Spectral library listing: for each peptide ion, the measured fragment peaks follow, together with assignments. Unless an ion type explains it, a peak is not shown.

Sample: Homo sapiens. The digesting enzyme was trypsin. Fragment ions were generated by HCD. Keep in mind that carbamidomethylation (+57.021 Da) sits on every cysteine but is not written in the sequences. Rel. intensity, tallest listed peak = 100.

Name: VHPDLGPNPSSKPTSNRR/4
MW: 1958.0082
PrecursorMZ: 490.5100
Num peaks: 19
110.072 82 imm H
112.088 18 imm R-NH3
175.119 65 y1
209.140 19 a2
237.135 89 b2
365.702 23 y6++
383.193 15 int(PDLG)
473.265 25 y8++
516.782 32 y9++
565.308 100 y10++
613.816 15 y11-NH3++
619.322 54 b6
622.329 17 y11++
670.856 41 y12++
690.853 16 y13-NH3++
699.367 56 y13++
713.371 18 y6-NH3
755.909 41 y14++
813.424 31 y15++
How sure: near certain

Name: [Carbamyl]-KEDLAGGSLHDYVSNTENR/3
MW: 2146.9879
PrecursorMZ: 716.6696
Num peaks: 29
175.119 25 y1
245.077 18 int(ED)
253.094 26 int(HD)
283.140 10 b2-H2O
284.124 14 b2-NH3
289.163 30 y2
301.151 10 b2
399.151 42 b3-NH3
512.236 13 b4-NH3
517.749 9 b10-NH3++
519.252 11 y4
575.263 40 b11-NH3++
617.778 35 y10++
633.297 22 y5
720.328 96 y6
746.345 11 y13++
766.344 15 y14-NH3++
774.855 33 y14++
801.373 10 b8
810.376 36 y15++
819.397 60 y7
866.920 18 y16++
897.437 9 b9-NH3
924.432 14 y17++
979.951 10 y18-H2O++
982.461 81 y8
988.954 16 y18++
1097.487 100 y9
1234.547 41 y10
How sure: near certain

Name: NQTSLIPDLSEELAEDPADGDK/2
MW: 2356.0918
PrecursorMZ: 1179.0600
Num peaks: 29
129.103 5 y1-H2O
185.093 5 int(PD-CO)
212.103 9 int(QT-H2O)
213.087 25 int(PD)
226.083 43 b2-NH3
230.115 11 int(QT)
243.110 86 b2
284.161 29 int(TSL-H2O)
302.172 6 int(TSL)
319.163 22 y3
326.146 15 b3-H2O
327.131 6 b3-NH3
344.156 23 b3
413.174 27 b4-H2O
415.256 9 int(TSLI)
434.191 18 y4
456.172 15 int(PADGD)
526.263 50 b5-H2O
544.276 12 b5
584.270 5 y6-H2O
602.280 100 y6
639.351 13 b6-H2O
640.338 15 b6-NH3
657.362 16 b6
717.305 18 y7
846.347 9 y8
917.396 10 y9
1030.483 5 y10
1700.757 43 y16
How sure: near certain

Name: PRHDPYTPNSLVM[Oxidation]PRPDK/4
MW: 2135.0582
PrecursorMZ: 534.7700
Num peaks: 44
110.072 30 imm H
129.103 16 y1-H2O
130.087 9 y1-NH3
136.076 34 imm Y
147.113 16 y1
184.108 7 int(PN-CO)
212.103 24 int(PN)
233.129 29 int(PY-CO)
253.627 26 b4++
254.161 17 b2
261.124 11 int(PY)
281.125 7 int(PNS-H2O)
299.135 15 int(PNS)
302.154 24 b5++
344.161 10 int(PYT-H2O)
359.193 6 y3
362.171 6 int(PYT)
383.685 17 b6++
391.220 9 b3
412.219 7 int(PNSL)
423.892 16 y11+++
425.204 19 b7-H2O++
434.209 12 b7++
506.247 100 b4
529.787 11 y9++
574.267 7 b10-H2O++
586.809 12 y10++
603.300 18 b5
603.336 10 y11-CH4SO++
612.347 40 y5
635.335 30 y11++
695.386 16 y6-CH4SO
738.369 9 a6
759.382 23 y6
766.364 20 b6
794.453 15 y7-CH4SO
839.416 6 a7
849.400 17 b7-H2O
858.451 24 y7
867.411 9 b7
971.534 7 y8
994.569 9 y9-CH4SO
1058.567 13 y9
1172.609 8 y10
How sure: very likely

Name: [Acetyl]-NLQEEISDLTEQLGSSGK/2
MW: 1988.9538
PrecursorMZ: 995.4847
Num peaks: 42
147.113 8 y1
204.135 12 y2
225.124 14 int(EI-H2O)
230.114 8 int(QE-CO)
240.098 16 int(QE-H2O)
241.082 12 int(EE-H2O)
242.150 100 a2
243.134 7 int(EI)
252.135 58 b2-H2O
253.119 11 b2-NH3
258.109 30 int(QE)
259.093 8 int(EE)
270.145 55 b2
291.167 18 y3
316.151 7 int(ISD)
359.157 10 int(TEQ)
369.141 11 int(QEE-H2O)
378.199 15 y4
380.193 7 b3-H2O
381.178 18 b3-NH3
387.152 26 int(QEE)
398.204 35 b3
435.220 56 y5
500.236 7 int(LQEE)
509.237 7 b4-H2O
510.220 15 b4-NH3
527.247 25 b4
548.305 41 y6
656.290 17 b5
659.335 13 y7-NH3
676.363 25 y7
769.375 7 b6
787.389 10 y8-H2O
805.406 23 y8
906.455 30 y9
1019.539 20 y10
1134.566 17 y11
1203.588 7 y12-H2O
1221.598 53 y12
1334.682 22 y13
1463.726 15 y14
1592.767 15 y15
How sure: near certain

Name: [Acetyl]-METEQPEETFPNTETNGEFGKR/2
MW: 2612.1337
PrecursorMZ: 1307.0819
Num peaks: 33
174.059 6 b1
175.119 13 y1
199.108 4 int(PE-CO)
213.087 18 int(ET-H2O)
227.104 5 int(PE)
231.099 12 int(ET)
258.109 4 int(EQ)
303.103 21 b2
356.146 14 int(PEE)
359.157 11 int(TEQ)
360.238 5 y3
386.139 41 b3-H2O
404.151 22 b3
457.193 14 int(PEET)
488.204 5 int(ETEQ)
507.306 13 y4
515.182 50 b4-H2O
533.193 25 b4
643.242 6 b5-H2O
661.250 4 b5
693.370 12 y6
908.463 18 y8
976.955 48 y17++
1032.471 13 y18-NH3++
1037.503 6 y9
1298.083 5 precursor-H2O++
1298.568 19 precursor-NH3++
1332.629 13 y12-NH3
1349.651 100 y12
1496.716 23 y13
1597.767 14 y14
1598.775 16 y14 iso1
1952.928 41 y17
How sure: near certain